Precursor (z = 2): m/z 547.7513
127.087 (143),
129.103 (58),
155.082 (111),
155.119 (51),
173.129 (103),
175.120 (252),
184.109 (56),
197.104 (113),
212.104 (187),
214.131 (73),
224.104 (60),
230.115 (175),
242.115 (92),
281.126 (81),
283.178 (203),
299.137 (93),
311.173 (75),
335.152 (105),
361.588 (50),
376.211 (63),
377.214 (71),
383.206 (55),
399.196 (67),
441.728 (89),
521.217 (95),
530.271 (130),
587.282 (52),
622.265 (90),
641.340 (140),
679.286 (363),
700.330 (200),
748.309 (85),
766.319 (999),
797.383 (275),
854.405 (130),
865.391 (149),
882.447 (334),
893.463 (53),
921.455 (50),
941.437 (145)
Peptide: AGTVSGTGEC[+57.0215]R
Confidence in the match: very strong, 99%
Could also be: nothing close
Modifications: carbamidomethylation on C10; Elemental formula: C41H71N15O18S; Theoretical neutral mass: 1093.4822 Da; Precursor error: +5.3 ppm; Matched intensity: 45%; Protein match: Laminin subunit alpha-3 (LAMA3, Q16787); Neutral mass: 1093.488 Da; Order not fixed by the main ion series: A1-T3, G8-E9
What each peak is:
175.120: y1
212.104: b3-H2O
230.115: b3
311.173: b4-H2O
335.152: y2
521.217: y4
622.265: y5
679.286: y6
748.309: y7-H2O
766.319: y7
865.391: y8

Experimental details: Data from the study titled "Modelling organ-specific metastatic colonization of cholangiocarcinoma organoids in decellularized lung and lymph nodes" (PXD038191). Taxonomy: Homo sapiens. The sample: material: decellularized lung tissue. For digestion, trypsin was used. MS/MS on Orbitrap Fusion Lumos, fragmentation by HCD.